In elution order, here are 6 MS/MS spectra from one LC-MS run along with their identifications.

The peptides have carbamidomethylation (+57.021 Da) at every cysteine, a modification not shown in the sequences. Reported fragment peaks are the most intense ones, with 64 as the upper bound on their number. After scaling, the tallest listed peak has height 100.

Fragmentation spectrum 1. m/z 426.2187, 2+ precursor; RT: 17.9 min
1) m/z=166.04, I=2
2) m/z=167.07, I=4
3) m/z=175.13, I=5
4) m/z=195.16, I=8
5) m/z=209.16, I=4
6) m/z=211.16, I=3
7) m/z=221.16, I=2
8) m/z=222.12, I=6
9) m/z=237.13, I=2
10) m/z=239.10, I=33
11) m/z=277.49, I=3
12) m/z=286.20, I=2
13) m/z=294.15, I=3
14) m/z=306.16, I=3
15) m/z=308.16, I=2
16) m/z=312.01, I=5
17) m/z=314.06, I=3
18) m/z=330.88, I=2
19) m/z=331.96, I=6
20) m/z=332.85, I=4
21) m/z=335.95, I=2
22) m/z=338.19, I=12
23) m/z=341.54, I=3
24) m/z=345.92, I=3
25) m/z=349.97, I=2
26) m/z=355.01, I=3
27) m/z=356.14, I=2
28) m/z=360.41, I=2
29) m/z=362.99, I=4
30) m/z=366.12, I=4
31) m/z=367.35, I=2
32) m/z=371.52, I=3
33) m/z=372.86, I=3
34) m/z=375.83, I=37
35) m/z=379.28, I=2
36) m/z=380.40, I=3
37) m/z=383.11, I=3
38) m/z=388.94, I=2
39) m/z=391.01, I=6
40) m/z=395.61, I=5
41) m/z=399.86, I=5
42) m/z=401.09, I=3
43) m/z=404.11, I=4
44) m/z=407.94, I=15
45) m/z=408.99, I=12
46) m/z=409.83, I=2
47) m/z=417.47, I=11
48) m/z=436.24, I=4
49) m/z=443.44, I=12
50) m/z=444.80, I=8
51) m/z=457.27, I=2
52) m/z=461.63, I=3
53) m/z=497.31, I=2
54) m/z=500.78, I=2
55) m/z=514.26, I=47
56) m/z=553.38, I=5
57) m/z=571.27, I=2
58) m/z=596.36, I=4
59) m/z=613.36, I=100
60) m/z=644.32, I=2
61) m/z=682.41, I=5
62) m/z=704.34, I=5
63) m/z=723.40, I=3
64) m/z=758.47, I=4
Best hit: THVAHMR
Chance of being right: 0.99
Calculated monoisotopic mass: 850.4232 Da
Backbone bonds with an ion: 5 of 6
Marked peaks:
y5+: 613.36
y4+: 514.26
y6++: 375.83
b2+: 239.10
b3+: 338.19
p-H2O++: 417.47
y1+: 175.13
a2+: 211.16
y2+: 306.16
b2-H2O+: 221.16

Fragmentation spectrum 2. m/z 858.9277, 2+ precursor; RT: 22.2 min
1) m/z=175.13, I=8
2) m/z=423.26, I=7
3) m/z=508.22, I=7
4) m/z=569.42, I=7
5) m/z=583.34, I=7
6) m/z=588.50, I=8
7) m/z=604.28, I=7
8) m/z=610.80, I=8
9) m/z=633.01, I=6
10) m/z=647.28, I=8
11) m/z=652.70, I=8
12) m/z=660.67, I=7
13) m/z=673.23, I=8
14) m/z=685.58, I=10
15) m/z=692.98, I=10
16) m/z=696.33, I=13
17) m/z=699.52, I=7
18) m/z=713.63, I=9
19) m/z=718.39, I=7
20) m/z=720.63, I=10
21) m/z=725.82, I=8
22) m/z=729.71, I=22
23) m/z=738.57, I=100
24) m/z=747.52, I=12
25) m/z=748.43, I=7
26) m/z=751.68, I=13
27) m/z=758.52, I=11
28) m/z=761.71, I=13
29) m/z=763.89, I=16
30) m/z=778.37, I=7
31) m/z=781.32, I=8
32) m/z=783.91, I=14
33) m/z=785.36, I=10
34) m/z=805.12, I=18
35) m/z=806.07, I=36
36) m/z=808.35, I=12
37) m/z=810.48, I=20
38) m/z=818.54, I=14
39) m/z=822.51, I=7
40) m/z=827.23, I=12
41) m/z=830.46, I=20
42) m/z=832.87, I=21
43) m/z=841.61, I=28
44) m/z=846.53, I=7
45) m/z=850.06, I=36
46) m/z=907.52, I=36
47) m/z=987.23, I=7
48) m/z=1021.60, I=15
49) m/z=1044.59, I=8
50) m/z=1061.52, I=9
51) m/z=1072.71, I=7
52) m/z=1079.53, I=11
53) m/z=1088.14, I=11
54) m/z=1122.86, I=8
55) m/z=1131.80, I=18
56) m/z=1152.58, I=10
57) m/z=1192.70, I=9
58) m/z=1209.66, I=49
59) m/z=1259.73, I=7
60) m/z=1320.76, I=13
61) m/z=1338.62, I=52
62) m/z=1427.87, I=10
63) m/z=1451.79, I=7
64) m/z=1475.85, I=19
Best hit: IKHEGMNPTGSFKDR
Chance of being right: 0.99
Calculated monoisotopic mass: 1715.8413 Da
Backbone bonds with an ion: 7 of 14
Marked peaks:
y13++: 738.57
y12+: 1338.62
y11+: 1209.66
y8+: 907.52
p-H2O++: 850.06
y7+ or b7+: 810.48
y13+: 1475.85
y9+: 1021.60
y12-H2O+: 1320.76
b6+: 696.33
b13+: 1427.87
y10+ or b11+: 1152.58
y11-NH3+: 1192.70
y1+: 175.13
b4+: 508.22

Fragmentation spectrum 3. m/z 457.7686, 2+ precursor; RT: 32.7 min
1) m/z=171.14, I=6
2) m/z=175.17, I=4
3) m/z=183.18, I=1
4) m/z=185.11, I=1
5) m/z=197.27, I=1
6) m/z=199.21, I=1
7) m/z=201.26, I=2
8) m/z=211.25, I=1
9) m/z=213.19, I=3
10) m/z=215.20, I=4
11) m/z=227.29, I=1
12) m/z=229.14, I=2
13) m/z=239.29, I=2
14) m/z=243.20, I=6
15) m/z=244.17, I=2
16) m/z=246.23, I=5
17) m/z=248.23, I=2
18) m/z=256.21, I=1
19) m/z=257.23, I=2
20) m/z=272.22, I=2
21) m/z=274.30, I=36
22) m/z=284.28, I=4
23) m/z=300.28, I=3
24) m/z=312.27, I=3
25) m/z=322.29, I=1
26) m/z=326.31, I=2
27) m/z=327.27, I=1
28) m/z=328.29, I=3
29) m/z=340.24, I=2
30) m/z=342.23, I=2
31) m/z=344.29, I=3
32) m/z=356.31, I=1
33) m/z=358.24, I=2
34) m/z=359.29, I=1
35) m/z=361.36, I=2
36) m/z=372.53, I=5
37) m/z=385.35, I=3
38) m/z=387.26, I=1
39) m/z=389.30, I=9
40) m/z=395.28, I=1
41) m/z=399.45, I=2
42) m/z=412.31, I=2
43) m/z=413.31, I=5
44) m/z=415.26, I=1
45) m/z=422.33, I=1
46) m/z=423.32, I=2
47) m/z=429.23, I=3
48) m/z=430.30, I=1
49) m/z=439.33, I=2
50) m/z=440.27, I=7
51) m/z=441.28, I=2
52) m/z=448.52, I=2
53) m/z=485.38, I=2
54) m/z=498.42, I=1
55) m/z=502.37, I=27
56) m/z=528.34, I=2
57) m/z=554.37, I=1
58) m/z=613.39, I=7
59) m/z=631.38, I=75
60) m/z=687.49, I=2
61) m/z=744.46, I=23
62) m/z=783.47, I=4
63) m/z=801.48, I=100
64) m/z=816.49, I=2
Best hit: LGIEIDVR
Chance of being right: 0.99
Calculated monoisotopic mass: 913.5233 Da
Backbone bonds with an ion: 7 of 7
Marked peaks:
y7+: 801.48
y5+: 631.38
y2+: 274.30
y4+: 502.37
y6+: 744.46
y3+: 389.30
b2+: 171.14
b4+: 413.31
b3+: 284.28
y1+: 175.17
y7-H2O+: 783.47
a4+: 385.35
y2-NH3+: 257.23

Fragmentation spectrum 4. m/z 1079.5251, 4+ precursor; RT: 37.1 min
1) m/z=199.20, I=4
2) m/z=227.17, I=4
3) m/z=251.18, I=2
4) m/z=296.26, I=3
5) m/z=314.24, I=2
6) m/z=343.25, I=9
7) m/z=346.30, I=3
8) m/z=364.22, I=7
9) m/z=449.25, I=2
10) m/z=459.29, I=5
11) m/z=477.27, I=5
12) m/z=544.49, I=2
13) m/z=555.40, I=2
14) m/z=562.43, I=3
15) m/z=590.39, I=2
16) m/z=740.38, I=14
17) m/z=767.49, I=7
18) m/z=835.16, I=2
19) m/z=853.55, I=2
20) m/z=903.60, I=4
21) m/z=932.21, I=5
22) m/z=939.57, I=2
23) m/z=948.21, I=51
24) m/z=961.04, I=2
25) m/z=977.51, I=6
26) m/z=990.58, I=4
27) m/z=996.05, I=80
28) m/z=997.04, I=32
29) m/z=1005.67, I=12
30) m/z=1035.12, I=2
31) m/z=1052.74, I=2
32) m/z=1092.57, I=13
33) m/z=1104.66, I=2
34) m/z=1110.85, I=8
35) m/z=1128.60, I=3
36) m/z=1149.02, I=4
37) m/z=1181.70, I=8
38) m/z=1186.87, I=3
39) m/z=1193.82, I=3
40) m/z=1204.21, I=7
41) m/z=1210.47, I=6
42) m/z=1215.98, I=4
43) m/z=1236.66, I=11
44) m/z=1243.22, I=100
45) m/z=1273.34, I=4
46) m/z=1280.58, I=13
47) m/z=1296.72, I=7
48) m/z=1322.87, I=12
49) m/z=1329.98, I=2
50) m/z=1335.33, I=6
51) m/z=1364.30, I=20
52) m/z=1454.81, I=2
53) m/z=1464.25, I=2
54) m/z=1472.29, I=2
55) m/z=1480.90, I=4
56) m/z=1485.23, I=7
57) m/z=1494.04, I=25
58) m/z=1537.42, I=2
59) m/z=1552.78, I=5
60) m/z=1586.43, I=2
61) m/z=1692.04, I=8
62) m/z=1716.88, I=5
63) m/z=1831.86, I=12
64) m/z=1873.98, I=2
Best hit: LLSYLPANNVEDPPRVEPWDDPERTDDELGDIVPDAPR
Chance of being right: 0.99
Calculated monoisotopic mass: 4314.0717 Da
Backbone bonds with an ion: 17 of 37
Marked peaks:
y26+++: 996.05
y17++: 948.21
y26++: 1494.04
b7-H2O+: 740.38
y34+++: 1280.58
y18++: 1005.67
b32++: 1831.86
y33-H2O+++: 1236.66
y3+: 343.25
y11+: 1181.70
y29+++: 1110.85
y7+: 767.49
y12+: 1296.72
y32+++: 1210.47
b4+: 477.27
b4-H2O+: 459.29
b2+: 227.17
a2+: 199.20
a5+: 562.43
b3-H2O+: 296.26
y5+: 555.40
y15++: 835.16
a4+: 449.25
b5+: 590.39
y9+: 939.57
b3+: 314.24

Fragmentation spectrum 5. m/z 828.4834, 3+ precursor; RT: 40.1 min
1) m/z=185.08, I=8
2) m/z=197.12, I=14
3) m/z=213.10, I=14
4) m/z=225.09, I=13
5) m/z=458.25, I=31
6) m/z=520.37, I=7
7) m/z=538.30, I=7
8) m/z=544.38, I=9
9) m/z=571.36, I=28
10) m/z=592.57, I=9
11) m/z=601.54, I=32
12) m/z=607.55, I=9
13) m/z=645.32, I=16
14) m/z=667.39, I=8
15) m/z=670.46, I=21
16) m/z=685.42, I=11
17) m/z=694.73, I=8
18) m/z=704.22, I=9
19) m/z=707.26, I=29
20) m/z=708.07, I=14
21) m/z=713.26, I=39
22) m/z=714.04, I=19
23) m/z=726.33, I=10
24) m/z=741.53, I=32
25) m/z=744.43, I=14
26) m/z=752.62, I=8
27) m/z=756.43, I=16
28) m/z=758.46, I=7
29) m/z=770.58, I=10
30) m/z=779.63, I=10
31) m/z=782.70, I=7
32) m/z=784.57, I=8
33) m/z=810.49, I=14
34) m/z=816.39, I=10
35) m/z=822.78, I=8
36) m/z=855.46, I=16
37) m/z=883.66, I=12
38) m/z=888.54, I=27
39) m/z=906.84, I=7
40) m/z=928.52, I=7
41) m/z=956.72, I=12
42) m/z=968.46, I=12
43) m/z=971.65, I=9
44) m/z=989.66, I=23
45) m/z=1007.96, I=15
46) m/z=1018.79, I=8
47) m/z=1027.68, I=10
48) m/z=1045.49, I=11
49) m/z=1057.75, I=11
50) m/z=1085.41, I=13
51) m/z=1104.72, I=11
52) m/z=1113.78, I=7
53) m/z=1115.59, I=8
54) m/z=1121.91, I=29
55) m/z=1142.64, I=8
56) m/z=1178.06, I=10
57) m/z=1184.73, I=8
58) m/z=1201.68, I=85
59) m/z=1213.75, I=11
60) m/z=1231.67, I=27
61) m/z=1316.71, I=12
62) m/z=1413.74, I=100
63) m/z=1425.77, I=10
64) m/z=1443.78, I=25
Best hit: KIEVTGELGEGVTAKDVILTIIGK
Chance of being right: 0.90
Calculated monoisotopic mass: 2482.4258 Da
Backbone bonds with an ion: 8 of 23
Marked peaks:
y22++: 1121.91
b5+: 571.36
y20++: 1007.96
b2-NH3+: 225.09
y23++: 1178.06
b20++: 1027.68
y9+: 971.65
b20-H2O++: 1018.79
p-H2O+++: 822.78
y18++: 928.52
b11+: 1113.78

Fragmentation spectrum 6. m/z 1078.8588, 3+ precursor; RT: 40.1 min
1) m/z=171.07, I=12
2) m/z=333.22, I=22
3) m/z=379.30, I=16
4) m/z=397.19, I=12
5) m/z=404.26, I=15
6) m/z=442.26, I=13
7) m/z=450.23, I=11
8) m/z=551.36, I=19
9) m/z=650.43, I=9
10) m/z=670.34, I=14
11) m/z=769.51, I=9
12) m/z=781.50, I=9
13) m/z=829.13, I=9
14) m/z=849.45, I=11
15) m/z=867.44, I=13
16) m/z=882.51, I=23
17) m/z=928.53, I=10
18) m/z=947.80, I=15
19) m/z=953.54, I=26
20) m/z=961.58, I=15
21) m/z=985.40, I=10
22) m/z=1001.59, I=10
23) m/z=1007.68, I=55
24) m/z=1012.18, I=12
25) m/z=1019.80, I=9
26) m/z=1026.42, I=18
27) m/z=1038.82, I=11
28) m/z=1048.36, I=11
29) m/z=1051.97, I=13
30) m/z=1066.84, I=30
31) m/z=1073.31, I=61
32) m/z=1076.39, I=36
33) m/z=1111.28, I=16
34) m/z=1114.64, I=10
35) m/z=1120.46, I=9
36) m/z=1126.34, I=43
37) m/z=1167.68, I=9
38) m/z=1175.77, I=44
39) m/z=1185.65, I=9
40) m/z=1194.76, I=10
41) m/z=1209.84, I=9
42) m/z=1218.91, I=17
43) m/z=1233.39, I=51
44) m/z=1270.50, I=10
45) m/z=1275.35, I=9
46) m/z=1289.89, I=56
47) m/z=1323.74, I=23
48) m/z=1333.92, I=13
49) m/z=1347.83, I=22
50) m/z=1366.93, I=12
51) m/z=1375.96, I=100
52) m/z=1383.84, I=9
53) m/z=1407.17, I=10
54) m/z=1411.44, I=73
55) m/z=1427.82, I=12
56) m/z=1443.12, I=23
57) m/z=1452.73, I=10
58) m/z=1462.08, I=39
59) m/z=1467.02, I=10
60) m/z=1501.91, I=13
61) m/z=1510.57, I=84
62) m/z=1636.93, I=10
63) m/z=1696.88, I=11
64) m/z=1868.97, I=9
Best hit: QSPTAGDLDVVTEREPTDEQLATMVFAWK
Chance of being right: 0.99
Calculated monoisotopic mass: 3233.5551 Da
Backbone bonds with an ion: 20 of 28
Marked peaks:
y24++: 1375.96
y27++: 1510.57
y25++: 1411.44
y22++: 1289.89
y21++: 1233.39
y20++: 1175.77
y19++: 1126.34
y26++: 1462.08
y18++ or b20-H2O++: 1076.39
y8+: 953.54
y11+: 1323.74
y7+: 882.51
y2+: 333.22
y4+: 551.36
y17++: 1026.42
y16++: 961.58
y3+: 404.26
b9-H2O+: 867.44
b25-H2O++: 1333.92
b4-NH3+: 397.19
y24-H2O++: 1366.93
b19-H2O++: 1012.18
y14+: 1636.93
y26-H2O++ or b14-NH3+: 1452.73
y10+: 1194.76
y5+: 650.43
y6+: 781.50

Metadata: Experimental condition: run type: fraction series; organism: Candidatus Nanohaloarchaeum antarcticus with Halorubrum lacusprofundi (enrichment co-culture); material: cells (whole cell protein extract); extract: SDS-PAGE gel slice, in-gel trypsin digest; fraction: gel slice 52-95 kDa. Proteins were subjected to digestion with trypsin. Note that the instrument was Orbitrap Fusion Lumos. Expect fragment mass errors of up to 0.5 m/z.